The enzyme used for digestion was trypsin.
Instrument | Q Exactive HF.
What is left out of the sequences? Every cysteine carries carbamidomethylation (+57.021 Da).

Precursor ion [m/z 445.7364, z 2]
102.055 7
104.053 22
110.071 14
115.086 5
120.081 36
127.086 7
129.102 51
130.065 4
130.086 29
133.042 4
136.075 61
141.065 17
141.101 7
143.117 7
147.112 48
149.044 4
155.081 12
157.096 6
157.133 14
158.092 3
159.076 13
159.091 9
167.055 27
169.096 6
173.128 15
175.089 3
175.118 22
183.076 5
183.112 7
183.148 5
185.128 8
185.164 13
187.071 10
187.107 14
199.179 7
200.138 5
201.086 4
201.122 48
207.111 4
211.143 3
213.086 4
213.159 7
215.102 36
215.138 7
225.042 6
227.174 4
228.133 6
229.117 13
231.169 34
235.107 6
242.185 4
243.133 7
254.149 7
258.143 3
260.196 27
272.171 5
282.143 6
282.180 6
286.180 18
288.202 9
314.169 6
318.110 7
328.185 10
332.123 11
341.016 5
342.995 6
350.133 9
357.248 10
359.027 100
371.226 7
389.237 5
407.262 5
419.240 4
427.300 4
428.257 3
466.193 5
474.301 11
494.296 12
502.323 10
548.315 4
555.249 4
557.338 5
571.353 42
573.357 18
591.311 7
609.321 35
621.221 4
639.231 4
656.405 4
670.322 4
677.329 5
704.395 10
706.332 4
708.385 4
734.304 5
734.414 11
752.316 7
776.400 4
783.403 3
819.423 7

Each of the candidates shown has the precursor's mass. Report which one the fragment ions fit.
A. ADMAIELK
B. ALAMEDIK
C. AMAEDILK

Candidate A.

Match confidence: almost certain
Fragment matches:
y1	147.112
y2	260.196
y3	389.237
y4	502.323
y5	573.357
y6	704.395
y7	819.423
b2	187.071
b3	318.110
y1-H2O	129.102
y1-NH3	130.086
y2-H2O	242.185
y3-H2O	371.226
a2	159.076
imm. E	102.055
imm. M	104.053